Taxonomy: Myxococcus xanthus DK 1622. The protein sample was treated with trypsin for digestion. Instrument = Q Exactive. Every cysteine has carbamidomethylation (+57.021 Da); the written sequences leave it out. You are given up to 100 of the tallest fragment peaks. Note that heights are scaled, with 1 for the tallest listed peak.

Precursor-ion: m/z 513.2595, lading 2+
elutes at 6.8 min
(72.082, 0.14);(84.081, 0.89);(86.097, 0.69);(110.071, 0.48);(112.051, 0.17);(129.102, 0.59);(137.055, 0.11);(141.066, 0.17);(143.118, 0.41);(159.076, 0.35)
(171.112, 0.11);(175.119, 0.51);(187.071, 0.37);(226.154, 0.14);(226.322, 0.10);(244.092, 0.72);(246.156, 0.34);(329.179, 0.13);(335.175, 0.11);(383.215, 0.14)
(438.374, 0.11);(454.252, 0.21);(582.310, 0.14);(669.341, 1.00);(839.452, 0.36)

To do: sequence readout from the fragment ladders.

A neutral mass of 1024.504 Da follows from the precursor at m/z 513.2595 with charge 2+.

y series, C-terminal end first, starting from the mass of water plus a proton (19.018):
y1 175.119: +156.101 = R
y2 246.156: +71.037 = A
y3 383.215: +137.059 = H
y4 454.252: +71.037 = A
y5 582.310: +128.058 = Q
y6 669.341: +87.031 = S
y8 839.452: +170.111 = a gap that may be A + V, or G + L/I (this step gives no order)
Whole peptide (MH+) minus the last y ion: 186.06 = a gap that may be W, or A + D, or E + G (this step gives no order)

Here is the b series, read from the N-terminus and starting from a proton (1.007):
b? 187.071: +186.064 = a gap that may be W, or A + D, or E + G (this step gives no order)
b? 244.092: +57.021 = G

Across the two ladders, b 244.092 to the complement of y 669.341: 113.09 = L/I

Reading, N- to C-terminus: [gap 186.064]GLSQAHAR (unresolved stretches are given as masses). Each L may be isoleucine.

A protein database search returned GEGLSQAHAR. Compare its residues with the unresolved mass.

GE accounts for the 186.064 gap (calc. 186.064).
Calculated mass 1024.505 Da; observed 1024.504 Da.

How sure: 99%
What each peak is:
86.097 → immonium L/I
110.071 → immonium H
143.118 → int(GL-28)
159.076 → a_2
171.112 → int(GL)
175.119 → y_1
187.071 → b_2
244.092 → b_3
246.156 → y_2
335.175 → y_6^2
383.215 → y_3
454.252 → y_4
582.310 → y_5
669.341 → y_6
839.452 → y_8